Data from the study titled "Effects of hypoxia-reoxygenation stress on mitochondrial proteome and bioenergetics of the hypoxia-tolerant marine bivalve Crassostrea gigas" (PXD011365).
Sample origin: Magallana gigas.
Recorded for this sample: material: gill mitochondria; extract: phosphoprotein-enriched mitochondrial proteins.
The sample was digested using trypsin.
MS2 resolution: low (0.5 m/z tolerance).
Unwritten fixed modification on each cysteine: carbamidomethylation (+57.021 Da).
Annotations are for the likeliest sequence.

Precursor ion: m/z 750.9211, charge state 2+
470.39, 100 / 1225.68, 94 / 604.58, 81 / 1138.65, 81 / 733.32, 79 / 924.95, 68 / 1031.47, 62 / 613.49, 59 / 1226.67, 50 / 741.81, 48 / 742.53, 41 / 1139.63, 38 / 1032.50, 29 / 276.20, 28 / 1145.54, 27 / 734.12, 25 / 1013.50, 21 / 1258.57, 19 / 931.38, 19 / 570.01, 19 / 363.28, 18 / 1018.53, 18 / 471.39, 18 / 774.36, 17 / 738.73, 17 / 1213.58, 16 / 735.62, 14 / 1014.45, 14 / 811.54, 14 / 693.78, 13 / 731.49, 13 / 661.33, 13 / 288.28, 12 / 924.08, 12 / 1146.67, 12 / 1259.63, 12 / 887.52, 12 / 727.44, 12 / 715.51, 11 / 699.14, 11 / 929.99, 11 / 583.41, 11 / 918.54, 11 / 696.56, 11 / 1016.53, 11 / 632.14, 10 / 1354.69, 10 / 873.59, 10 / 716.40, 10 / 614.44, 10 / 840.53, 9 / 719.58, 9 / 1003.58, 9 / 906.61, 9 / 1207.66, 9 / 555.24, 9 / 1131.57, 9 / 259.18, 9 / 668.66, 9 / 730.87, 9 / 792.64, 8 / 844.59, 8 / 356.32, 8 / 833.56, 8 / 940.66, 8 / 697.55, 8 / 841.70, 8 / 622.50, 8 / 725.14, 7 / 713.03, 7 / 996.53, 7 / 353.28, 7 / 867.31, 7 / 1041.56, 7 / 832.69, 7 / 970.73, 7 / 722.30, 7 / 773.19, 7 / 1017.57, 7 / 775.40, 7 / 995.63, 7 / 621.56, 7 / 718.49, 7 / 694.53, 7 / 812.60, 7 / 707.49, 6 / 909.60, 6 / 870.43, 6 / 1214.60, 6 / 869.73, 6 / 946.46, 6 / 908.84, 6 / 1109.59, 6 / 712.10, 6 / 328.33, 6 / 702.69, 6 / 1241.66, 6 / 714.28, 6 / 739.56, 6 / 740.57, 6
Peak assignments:
- y4, 470.39
- y5 +I, 583.41
- y6 +L, 696.56
- y7 +D, 811.54
- y8 +E, 940.66
- y9 +T, 1041.56
- y10 +P, 1138.65
- y10²⁺, 570.01
- y11 +S, 1225.68
- y11²⁺, 613.49
- b2 +FQ, 276.20
- b3 +S, 363.28
- b8, 918.54
- b9 +I, 1031.47
- b11 +PI, 1241.66
- b12 +I, 1354.69
- b2-NH3, 259.18
- b9-H2O, 1013.50
- p-H2O²⁺, 741.81
- y4+i, 471.39
- y7+i, 812.60
- b9+i, 1032.50
- y10+i, 1139.63
- y11+i, 1226.67
Shortlist:
  FQSPTEDLIPIIK (almost certain)
Chemical formula: C70H113N15O21
Theoretical neutral mass: 1499.8235 Da
Precursor error: +2.7 ppm
Matched intensity: 44%
Backbone bonds with an ion: 10 of 12
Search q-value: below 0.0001
Stretches of unproven order: F1-Q2, P10-I11